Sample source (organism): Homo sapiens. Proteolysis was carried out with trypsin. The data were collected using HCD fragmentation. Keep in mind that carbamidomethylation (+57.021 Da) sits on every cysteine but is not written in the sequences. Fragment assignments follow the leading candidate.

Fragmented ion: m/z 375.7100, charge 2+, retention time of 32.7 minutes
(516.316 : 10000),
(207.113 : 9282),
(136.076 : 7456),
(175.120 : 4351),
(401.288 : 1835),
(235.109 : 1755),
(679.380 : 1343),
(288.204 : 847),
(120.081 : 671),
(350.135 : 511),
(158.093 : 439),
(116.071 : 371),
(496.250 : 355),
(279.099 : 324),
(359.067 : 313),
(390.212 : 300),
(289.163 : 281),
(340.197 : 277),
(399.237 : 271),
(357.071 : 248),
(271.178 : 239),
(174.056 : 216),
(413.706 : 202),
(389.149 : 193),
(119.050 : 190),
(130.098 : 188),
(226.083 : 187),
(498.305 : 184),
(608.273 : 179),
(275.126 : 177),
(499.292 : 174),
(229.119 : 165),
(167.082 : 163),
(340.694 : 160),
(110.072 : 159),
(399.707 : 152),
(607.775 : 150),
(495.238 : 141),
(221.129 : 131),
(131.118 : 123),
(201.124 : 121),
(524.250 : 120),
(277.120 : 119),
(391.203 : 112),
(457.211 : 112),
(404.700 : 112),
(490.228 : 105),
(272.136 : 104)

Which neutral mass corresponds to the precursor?
From (m/z − 1.00728) × 2 we get 749.405 Da.

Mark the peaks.
136.076 = imm Y; 158.093 = y1-NH3; 175.120 = y1; 201.124 = int(DL-CO); 207.113 = a2; 229.119 = int(DL); 235.109 = b2; 271.178 = y2-NH3; 279.099 = int(YD); 288.204 = y2; 340.197 = y5++; 350.135 = b3; 401.288 = y3; 498.305 = y4-H2O; 499.292 = y4-NH3; 516.316 = y4; 679.380 = y5

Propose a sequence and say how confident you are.
AYDLLR (prob. 0.90)